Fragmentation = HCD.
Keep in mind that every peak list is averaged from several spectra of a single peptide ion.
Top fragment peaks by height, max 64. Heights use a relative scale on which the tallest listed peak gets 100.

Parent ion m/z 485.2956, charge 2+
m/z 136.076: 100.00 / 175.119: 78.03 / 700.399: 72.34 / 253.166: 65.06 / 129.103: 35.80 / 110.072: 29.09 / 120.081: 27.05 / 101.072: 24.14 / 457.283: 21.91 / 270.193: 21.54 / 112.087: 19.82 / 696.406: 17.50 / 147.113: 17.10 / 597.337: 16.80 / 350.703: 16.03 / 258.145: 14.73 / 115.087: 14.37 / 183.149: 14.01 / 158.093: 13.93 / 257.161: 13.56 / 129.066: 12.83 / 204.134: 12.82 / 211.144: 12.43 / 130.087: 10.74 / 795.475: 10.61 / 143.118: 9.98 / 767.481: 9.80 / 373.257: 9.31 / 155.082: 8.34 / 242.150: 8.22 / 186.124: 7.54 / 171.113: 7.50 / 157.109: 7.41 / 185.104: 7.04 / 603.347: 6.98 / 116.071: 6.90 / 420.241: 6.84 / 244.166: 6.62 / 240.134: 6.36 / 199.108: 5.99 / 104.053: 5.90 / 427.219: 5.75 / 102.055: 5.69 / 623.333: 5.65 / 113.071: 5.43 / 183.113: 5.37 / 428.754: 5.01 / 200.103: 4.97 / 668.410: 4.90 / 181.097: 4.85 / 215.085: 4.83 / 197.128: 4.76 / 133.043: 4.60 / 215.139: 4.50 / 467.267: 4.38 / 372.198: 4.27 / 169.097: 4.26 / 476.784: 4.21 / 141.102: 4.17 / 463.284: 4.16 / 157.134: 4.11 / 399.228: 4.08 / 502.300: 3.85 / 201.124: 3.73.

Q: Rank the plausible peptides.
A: LRPTEVVR (almost certain)

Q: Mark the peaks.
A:
  175.119 y1
  700.399 y6
  253.166 b2-NH3
  270.193 b2
  112.087 imm(R-NH3)
  696.406 b6
  597.337 b5
  350.703 y6++
  158.093 y1-NH3
  257.161 y2-NH3
  795.475 b7
  767.481 a7
  373.257 y3
  157.109 y1-H2O
  603.347 y5
  420.241 y7-NH3++
  427.219 internal-PTEV
  102.055 imm(E)
  428.754 y7++
  668.410 a6
  476.784 p-NH3++
  502.300 y4

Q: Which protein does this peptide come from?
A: Probable protein kinase UbiB (ubiB, P0A6A0), residues 187 to 194.